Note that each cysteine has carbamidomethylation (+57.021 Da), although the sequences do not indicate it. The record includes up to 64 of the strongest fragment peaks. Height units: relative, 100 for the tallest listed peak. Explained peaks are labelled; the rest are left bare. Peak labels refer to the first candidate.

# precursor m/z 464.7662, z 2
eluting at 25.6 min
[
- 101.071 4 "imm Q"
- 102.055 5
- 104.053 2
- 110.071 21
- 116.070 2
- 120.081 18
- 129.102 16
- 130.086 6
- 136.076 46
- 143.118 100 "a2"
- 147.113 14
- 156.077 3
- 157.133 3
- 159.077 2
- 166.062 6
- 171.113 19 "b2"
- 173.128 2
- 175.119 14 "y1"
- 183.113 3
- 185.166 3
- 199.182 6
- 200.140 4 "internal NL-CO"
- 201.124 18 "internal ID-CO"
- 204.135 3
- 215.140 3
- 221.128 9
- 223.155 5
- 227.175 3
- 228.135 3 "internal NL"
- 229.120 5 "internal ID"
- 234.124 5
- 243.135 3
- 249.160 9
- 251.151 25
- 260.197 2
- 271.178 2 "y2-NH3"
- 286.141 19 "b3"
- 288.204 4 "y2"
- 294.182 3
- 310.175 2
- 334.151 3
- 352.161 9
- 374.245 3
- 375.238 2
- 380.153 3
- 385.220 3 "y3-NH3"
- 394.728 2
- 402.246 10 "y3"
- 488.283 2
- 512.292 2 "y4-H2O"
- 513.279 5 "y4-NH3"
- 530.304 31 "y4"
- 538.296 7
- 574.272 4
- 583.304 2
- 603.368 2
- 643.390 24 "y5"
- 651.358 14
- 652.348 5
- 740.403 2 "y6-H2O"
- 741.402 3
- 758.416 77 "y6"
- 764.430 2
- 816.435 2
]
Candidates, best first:
  GIDIQNLR (very high)
Monoisotopic mass: 927.5138 Da
Error: +4.4 ppm
Order taken from the database: G1-I2

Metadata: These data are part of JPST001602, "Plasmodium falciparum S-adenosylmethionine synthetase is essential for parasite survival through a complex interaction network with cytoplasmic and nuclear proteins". Sample conditions: organism: Plasmodium falciparum; strain: NF54; extract: streptavidin pull-down of biotinylated proteins; method: nanoLC-MS/MS Orbitrap Exploris 480 DDA positive mode. Proteolytic enzyme: trypsin. The experiment used HCD for fragmentation.